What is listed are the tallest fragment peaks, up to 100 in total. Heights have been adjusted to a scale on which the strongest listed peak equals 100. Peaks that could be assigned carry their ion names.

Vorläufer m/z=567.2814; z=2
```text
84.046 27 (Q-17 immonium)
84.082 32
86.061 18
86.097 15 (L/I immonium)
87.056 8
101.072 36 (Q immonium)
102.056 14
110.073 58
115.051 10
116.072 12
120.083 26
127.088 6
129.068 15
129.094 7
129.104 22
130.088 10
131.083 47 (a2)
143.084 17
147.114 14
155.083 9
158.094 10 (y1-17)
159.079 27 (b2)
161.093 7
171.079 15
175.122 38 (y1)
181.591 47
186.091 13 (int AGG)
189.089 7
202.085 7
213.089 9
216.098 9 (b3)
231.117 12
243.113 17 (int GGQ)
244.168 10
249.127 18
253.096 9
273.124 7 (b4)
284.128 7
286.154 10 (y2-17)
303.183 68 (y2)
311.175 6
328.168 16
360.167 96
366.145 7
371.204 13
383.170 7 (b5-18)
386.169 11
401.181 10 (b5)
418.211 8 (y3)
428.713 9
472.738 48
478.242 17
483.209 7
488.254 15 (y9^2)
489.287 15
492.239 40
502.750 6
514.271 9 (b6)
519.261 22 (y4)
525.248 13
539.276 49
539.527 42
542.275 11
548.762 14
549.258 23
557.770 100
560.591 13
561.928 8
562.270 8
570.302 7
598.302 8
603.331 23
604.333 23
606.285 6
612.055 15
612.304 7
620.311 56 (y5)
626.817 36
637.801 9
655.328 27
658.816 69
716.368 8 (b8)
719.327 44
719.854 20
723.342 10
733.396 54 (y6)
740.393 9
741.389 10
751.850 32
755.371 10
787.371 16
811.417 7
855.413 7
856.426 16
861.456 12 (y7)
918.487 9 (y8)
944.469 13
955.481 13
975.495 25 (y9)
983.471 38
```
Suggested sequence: SAGGQLTTDQR
How sure: 0.99
Mass error: +0.9 ppm; Explained intensity: 27%; Protein match: Ras GTPase-activating-like protein IQGAP1 (IQGAP1, P46940); Organism: Homo sapiens; Order not shown by the fragments: S1-A2

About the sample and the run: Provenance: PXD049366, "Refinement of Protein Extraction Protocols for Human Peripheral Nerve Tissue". The origin of the sample is Homo sapiens. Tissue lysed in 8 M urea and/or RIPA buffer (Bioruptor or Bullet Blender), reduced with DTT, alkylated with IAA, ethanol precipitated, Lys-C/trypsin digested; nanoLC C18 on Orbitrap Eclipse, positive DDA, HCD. Experimental condition: material: sural nerve tissue, fresh frozen; extract: RIPA buffer then 8 M urea, Bullet Blender; dose: 10000 µg tissue. Proteins were subjected to digestion with trypsin. MS instrument: Orbitrap Eclipse | fragmentation: HCD.